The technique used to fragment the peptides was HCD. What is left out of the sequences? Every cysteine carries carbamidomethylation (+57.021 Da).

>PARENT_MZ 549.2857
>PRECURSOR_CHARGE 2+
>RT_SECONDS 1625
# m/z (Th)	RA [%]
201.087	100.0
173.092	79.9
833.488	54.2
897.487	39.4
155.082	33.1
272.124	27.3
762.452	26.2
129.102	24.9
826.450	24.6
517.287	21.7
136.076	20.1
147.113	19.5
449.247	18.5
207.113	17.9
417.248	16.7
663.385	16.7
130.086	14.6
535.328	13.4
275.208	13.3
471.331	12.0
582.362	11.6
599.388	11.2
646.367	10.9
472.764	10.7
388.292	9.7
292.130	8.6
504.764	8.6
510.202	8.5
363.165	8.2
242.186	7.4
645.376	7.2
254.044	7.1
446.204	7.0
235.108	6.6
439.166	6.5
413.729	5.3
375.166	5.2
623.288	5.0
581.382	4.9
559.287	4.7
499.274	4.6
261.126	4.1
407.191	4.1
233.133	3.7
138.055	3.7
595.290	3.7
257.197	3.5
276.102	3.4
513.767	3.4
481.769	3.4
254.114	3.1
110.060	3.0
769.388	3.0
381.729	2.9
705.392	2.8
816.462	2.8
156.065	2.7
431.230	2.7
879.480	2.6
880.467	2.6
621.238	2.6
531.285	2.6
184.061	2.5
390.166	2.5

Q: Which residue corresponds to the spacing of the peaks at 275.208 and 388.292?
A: Here the gap is 113.084, a match for leucine or isoleucine (L/I) with its residue mass of 113.084.

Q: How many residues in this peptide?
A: The peptide has 9 residues.

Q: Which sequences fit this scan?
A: AEAYQM[+15.9949]LKK
How sure: very strong, 99%

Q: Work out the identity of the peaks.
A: 129.102 -> y1-H2O; 130.086 -> y1-NH3; 136.076 -> immonium Y; 147.113 -> y1; 173.092 -> a2; 201.087 -> b2; 207.113 -> AY-CO internal; 233.133 -> M[+15.9949]L-CO internal; 235.108 -> AY internal; 242.186 -> LK internal; 254.114 -> b3-H2O; 257.197 -> y2-H2O; 261.126 -> M[+15.9949]L internal; 272.124 -> b3; 275.208 -> y2; 276.102 -> QM[+15.9949] internal; 292.130 -> YQ internal; 363.165 -> AYQ internal; 381.729 -> y6-CH4SO++; 388.292 -> y3; 413.729 -> y6++; 417.248 -> y7-CH4SO++; 439.166 -> YQM[+15.9949] internal; 449.247 -> y7++; 471.331 -> y4-CH4SO; 481.769 -> y8-CH4SO++; 504.764 -> y8-H2O++; 510.202 -> AYQM[+15.9949] internal; 513.767 -> y8++; 517.287 -> p-CH4SO++; 535.328 -> y4; 599.388 -> y5-CH4SO; 663.385 -> y5; 762.452 -> y6-CH4SO; 826.450 -> y6; 833.488 -> y7-CH4SO; 880.467 -> y7-NH3; 897.487 -> y7

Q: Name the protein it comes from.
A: ADP-ribosylation factor-binding protein GGA1 (GGA1, Q9UJY5), residues 133 to 141.

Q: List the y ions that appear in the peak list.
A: y1, y2, y3, y4, y5, y6, y7 and y8.

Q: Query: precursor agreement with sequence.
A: From the calculated m/z, 549.2866, an error of -1.7 ppm follows.